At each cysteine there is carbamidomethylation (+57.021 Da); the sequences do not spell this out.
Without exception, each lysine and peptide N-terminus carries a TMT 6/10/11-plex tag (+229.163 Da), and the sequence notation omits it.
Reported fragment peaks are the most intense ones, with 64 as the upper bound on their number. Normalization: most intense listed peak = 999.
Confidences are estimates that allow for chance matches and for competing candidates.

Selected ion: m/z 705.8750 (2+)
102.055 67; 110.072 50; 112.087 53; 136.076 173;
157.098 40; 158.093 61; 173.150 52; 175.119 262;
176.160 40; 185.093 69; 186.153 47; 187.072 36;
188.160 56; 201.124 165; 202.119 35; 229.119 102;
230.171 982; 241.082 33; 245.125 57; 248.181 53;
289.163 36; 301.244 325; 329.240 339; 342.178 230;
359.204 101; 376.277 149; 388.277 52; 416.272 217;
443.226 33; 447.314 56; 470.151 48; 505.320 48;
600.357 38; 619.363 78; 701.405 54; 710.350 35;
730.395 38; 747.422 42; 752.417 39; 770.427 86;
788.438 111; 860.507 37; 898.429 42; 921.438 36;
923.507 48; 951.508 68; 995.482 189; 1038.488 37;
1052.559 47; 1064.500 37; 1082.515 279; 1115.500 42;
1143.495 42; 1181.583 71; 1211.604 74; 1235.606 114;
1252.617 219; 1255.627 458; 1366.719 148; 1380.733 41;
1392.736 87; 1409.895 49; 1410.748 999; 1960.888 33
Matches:
1. VSPSTSYTPSR - confident
Modified residues: only the fixed ones; Molecular formula: C58[13C]4H100N15[15N]O21; Share of listed intensity explained: 63%; Order not fixed by the main ion series: P9-S10
Ion assignments:
m/z 1410.748: prec
m/z 230.171: tag ion
m/z 329.240: b1
m/z 301.244: a1
m/z 1082.515: y10
m/z 175.119: y1
m/z 342.178: y3-NH3
m/z 416.272: b2
m/z 995.482: y9
m/z 136.076: immonium Y
m/z 788.438: b6
m/z 359.204: y3
m/z 770.427: b6-H2O
m/z 951.508: b7
m/z 158.093: y1-NH3
m/z 245.125: y2-NH3
m/z 701.405: b5
m/z 112.087: immonium R-NH3
m/z 388.277: a2
m/z 923.507: a7
m/z 898.429: y8
m/z 600.357: b4
m/z 1064.500: y10-H2O
m/z 710.350: y6
m/z 443.226: y4-NH3

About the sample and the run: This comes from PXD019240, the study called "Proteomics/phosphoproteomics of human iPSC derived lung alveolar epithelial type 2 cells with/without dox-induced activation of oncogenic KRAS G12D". Origin (species): Homo sapiens. Conditions of this sample: strain: iPSC line with NKX2-1 GFP and SFTPC tdTomato reporters; material: iPSC-derived alveolar epithelial type 2 cells; genotype: doxycycline-inducible KRAS G12D in AAVS1; extract: whole proteome; tmt mix: doxycycline vs vehicle. The proteins had been digested by trypsin. MS instrument: Q Exactive HF-X. Fragment peaks have been charge-reduced to 1+ wherever their charge could be determined.